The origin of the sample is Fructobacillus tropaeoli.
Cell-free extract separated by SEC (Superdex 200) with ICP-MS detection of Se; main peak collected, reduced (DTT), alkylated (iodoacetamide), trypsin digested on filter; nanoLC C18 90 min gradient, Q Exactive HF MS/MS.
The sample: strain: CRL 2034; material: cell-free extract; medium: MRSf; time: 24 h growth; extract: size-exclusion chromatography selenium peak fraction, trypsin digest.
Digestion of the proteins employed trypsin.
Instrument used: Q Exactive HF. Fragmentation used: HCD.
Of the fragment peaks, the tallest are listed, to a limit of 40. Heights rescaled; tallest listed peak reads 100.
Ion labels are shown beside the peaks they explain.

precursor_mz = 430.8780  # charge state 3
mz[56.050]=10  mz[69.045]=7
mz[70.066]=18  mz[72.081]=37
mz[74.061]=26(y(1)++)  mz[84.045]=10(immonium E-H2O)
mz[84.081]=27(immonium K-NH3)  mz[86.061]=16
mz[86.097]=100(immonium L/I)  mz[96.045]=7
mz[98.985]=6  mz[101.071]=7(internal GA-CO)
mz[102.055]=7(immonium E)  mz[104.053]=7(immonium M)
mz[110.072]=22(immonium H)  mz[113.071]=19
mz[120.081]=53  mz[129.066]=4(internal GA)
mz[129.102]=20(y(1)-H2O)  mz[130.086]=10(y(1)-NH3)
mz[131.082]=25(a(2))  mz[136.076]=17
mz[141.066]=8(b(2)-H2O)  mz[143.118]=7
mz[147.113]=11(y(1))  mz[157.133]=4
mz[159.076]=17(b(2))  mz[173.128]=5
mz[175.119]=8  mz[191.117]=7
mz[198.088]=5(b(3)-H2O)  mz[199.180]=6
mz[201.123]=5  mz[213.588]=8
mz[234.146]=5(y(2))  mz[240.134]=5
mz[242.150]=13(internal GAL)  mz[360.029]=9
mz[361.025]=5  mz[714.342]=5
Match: GTGALLEHM(+15.99)MSK [tentative, 45%]; else GTGALLEHMM(+15.99)SK [tentative, 45%]
The doubt is over which residue is modified.
Protein's organism: Fructobacillus tropaeoli | Measured neutral mass: 1289.612 Da